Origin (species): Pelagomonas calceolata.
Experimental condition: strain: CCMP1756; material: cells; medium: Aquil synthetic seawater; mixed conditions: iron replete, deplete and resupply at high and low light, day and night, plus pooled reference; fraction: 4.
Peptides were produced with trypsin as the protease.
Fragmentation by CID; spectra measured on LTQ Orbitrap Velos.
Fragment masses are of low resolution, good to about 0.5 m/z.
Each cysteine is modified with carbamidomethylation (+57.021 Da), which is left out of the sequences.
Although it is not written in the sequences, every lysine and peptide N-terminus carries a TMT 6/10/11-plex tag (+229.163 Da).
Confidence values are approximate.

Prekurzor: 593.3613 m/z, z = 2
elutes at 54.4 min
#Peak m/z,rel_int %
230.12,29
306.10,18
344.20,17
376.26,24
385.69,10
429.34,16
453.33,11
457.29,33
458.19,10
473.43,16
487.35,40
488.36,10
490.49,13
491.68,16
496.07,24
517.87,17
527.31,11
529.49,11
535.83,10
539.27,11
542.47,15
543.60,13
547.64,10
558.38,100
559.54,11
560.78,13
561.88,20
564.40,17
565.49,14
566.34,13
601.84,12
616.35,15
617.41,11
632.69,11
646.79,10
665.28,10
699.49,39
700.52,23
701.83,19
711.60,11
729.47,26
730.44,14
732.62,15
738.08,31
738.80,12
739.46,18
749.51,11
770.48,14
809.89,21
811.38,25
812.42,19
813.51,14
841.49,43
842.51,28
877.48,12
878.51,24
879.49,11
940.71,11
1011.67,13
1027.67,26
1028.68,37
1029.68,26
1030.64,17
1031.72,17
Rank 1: NLLEAAVAR
Confidence: 99%
Alternatives: n/a
Theoretical neutral mass: 1184.7080 Da; Precursor error: +0.0 ppm; Matched intensity: 29%; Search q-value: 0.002; Stretches of unproven order: V7-A8
Peaks accounted for: b(6) 841.49, y(5) 487.35, b(4) 699.49, b(2) 457.29, y(8) 842.51, y(7) 729.47, b(4) 13C 700.52, b(1) 344.20, a(2) 429.34, y(6) 616.35, a(3) 542.47, y(7) 13C 730.44, b(5) 770.48, b(8) 1011.67, y(5) 13C 488.36, b(2) 13C 458.19